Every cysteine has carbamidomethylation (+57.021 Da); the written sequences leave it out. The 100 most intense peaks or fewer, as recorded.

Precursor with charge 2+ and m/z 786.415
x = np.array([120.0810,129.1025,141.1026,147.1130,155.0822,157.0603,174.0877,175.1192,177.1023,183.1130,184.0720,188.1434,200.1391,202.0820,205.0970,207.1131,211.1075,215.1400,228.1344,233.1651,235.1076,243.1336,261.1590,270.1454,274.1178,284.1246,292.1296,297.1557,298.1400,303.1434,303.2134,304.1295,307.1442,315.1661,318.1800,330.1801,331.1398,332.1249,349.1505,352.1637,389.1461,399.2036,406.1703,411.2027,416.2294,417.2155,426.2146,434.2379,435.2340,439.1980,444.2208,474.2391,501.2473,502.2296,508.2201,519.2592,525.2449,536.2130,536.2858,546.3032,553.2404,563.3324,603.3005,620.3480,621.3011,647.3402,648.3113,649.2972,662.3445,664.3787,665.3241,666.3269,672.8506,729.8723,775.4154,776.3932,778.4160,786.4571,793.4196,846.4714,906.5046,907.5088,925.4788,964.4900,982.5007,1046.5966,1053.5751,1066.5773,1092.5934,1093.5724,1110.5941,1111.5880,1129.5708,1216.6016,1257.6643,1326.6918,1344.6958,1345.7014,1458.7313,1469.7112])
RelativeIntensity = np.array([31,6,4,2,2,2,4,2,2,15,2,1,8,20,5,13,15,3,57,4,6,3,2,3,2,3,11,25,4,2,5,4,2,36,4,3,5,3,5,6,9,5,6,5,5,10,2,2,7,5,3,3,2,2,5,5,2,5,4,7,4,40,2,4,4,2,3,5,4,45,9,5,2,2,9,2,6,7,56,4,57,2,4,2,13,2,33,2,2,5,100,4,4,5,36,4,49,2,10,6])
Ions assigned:
120.0810  imm. F
129.1025  y1-H2O
147.1130  y1
174.0877  int. NS-CO
177.1023  int. FG-CO
184.0720  int. NS-H2O
200.1391  a2
202.0820  int. NS
205.0970  int. FG
207.1131  int. SF-CO
211.1075  b2-NH3
215.1400  int. IE-CO
228.1344  b2
233.1651  int. FI-CO
235.1076  int. SF
243.1336  int. IE
261.1590  int. FI
274.1178  int. SFG-H2O
292.1296  int. SFG
297.1557  b3-H2O
298.1400  b3-NH3
303.2134  y2
315.1661  b3
318.1800  int. GFI
331.1398  int. NSF-H2O
349.1505  int. NSF
352.1637  int. FGF
406.1703  int. NSFG
439.1980  int. SFGF
444.2208  b4-H2O
501.2473  b5-H2O
502.2296  b5-NH3
519.2592  b5
546.3032  y4-NH3
563.3324  y4
648.3113  b6-H2O
649.2972  b6-NH3
664.3787  y5
672.8506  y11^2
729.8723  y12^2
775.4154  y6-H2O
776.3932  y6-NH3
793.4196  y6
906.5046  y7
907.5088  y7 isotope
1053.5751  y8
1092.5934  y9-H2O
1093.5724  y9-NH3
1110.5941  y9
1111.5880  y9 isotope
1257.6643  y10
1326.6918  y11-H2O
1344.6958  y11
1345.7014  y11 isotope
1458.7313  y12
Match: INSFGFIETPYRK, 0.99
Modified residues: none
Cleavages seen: 11 of 12
Precursor neutral mass: 1570.815 Da

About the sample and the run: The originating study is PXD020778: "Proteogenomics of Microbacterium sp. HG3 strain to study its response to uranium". The sample was obtained from Microbacterium sp. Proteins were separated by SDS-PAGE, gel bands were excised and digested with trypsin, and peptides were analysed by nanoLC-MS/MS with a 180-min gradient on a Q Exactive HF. Sample details: strain: HG3. The digestion used trypsin. MS/MS acquired on Q Exactive HF.